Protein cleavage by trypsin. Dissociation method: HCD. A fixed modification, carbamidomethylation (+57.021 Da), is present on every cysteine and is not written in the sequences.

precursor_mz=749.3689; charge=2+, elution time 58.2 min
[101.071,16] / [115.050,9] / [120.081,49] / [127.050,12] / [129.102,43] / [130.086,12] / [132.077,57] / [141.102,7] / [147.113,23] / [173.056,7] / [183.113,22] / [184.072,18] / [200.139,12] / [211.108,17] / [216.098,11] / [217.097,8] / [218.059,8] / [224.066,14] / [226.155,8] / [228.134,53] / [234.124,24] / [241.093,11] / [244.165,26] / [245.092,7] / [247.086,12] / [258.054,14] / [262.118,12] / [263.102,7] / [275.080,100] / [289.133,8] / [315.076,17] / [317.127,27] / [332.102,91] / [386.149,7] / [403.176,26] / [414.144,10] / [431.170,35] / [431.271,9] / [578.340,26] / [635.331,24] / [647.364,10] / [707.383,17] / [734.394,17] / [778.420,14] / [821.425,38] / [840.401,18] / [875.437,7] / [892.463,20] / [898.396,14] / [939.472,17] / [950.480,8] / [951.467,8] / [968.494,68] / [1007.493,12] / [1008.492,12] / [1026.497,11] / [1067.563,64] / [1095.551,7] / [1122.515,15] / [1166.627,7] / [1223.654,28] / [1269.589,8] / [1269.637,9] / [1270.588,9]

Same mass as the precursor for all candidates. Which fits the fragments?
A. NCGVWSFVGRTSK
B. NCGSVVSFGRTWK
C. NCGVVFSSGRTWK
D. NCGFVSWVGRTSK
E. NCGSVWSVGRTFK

Answer: C
How many b and y ions does each candidate match? 7 for A, 6 for B, 11 for C, 5 for D and 5 for E.

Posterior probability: 0.99
Interpreted peaks: 147.113 -> y1, 647.364 -> y5, 734.394 -> y6, 821.425 -> y7, 968.494 -> y8, 1067.563 -> y9, 1166.627 -> y10, 1223.654 -> y11, 275.080 -> b2, 332.102 -> b3, 431.170 -> b4, 129.102 -> y1-H2O, 130.086 -> y1-NH3, 950.480 -> y8-H2O, 951.467 -> y8-NH3, 258.054 -> b2-NH3, 315.076 -> b3-NH3, 414.144 -> b4-NH3, 247.086 -> a2, 403.176 -> a4, 218.059 -> internal CG, 317.127 -> internal CGV, 120.081 -> imm(F)
Looks chimeric with: INFDDNAEFRQK [z=2] - 228.134 -> b2, 431.271 -> y3, 578.340 -> y4, 707.383 -> y5, 778.420 -> y6, 892.463 -> y7, 1007.493 -> y8, 1122.515 -> y9, 1269.589 -> y10